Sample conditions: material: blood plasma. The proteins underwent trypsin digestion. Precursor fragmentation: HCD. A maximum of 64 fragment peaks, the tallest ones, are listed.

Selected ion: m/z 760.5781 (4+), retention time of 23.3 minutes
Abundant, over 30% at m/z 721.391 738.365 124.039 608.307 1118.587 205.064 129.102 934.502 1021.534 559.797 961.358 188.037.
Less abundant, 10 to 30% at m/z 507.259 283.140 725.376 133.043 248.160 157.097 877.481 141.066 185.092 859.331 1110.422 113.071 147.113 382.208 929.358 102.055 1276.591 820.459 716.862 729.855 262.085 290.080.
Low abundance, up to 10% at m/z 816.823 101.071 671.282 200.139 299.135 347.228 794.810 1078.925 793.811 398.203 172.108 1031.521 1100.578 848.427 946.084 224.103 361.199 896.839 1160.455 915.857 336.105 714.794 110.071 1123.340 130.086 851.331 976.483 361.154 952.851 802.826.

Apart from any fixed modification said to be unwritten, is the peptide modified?
Yes, the following: oxidation on M2, carbamidomethylation on C4, carbamidomethylation on C9, carbamidomethylation on C15 and carbamidomethylation on C24.

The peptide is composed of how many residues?
Residues: 27.

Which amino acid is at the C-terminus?
That is lysine (K).

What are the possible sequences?
GM[Oxidation]MC[Carbamidomethyl]QDHSC[Carbamidomethyl]KPGQVC[Carbamidomethyl]EPSGGVLTC[Carbamidomethyl]VTK
Match probability: 0.98

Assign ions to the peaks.
- 147.113: y1
- 248.160: y2
- 347.228: y3
- 507.259: y4
- 608.307: y5
- 721.391: y6
- 361.199: y6++
- 820.459: y7
- 877.481: y8
- 934.502: y9
- 1021.534: y10
- 1118.587: y11
- 559.797: y11++
- 205.064: b2
- 336.105: b3
- 1123.340: b9
- 816.823: b14++
- 896.839: b15++
- 961.358: b16++
- 1110.422: b20++
- 129.102: y1-H2O
- 130.086: y1-NH3
- 1100.578: y11-H2O
- 141.066: b2-CH4SO
- 952.851: b16-NH3++
- 157.097: int(GV)
- 185.092: int(PS)
- 262.085: int(TC[Carbamidomethyl])
- 283.140: int(PGQ)
- 290.080: int(C[Carbamidomethyl]E)
- 299.135: int(PSGG)
- 361.154: int(TC[Carbamidomethyl]V)
- 382.208: int(PGQV)
- 398.203: int(PSGGV)
- 671.282: int(PGQVC[Carbamidomethyl]E)
- 101.071: Q immonium
- 102.055: E immonium
- 110.071: H immonium
- 133.043: C(cam) immonium

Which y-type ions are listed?
y1, y2, y3, y4, y5, y6, y7, y8, y9, y10 and y11.

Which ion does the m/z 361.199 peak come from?
You are looking at y6++ at m/z 361.199, which corresponds to the last 6 residues (LTCVTK), charge 2+.